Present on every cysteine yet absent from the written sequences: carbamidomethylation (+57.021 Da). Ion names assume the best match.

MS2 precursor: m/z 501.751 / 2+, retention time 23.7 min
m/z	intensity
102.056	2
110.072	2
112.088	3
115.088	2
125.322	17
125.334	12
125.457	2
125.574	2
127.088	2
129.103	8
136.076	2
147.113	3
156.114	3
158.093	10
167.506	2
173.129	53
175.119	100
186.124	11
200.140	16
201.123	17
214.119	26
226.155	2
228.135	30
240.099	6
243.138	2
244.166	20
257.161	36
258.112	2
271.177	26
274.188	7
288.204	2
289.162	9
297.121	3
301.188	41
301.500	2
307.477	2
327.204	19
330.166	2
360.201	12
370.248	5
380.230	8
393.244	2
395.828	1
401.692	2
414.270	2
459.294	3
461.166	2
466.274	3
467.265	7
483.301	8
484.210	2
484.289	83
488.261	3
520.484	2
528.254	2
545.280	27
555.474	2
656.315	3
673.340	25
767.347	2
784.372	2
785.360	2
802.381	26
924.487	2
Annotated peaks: immonium E = 102.06; immonium R-NH3 = 112.09; y_1-NH3 = 158.09; a_2 = 173.13; y_1 = 175.12; b_2 = 201.12; y_3 = 289.16; b_3 = 330.17; y_4 = 360.20; y_8++ = 401.69; y_5 = 488.26; y_6-NH3 = 528.25; y_6 = 545.28; y_7-NH3 = 656.32; y_7 = 673.34; y_8-H2O = 784.37; y_8-NH3 = 785.36; y_8 = 802.38
Hits:
#1 SLEQGQAGGR (prob. 0.99)
Calculated monoisotopic mass: 1001.4890 Da | Backbone bonds with an ion: 7 of 9 | From protein: Signal-induced proliferation-associated 1 (A0A8V0X346) | Species: Gallus gallus | Measured neutral mass: 1001.487 Da

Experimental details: Sample details: organism: Gallus gallus; fraction: high-pH fraction 7. Enzyme: trypsin. Recorded with HCD fragmentation (instrument: Q Exactive).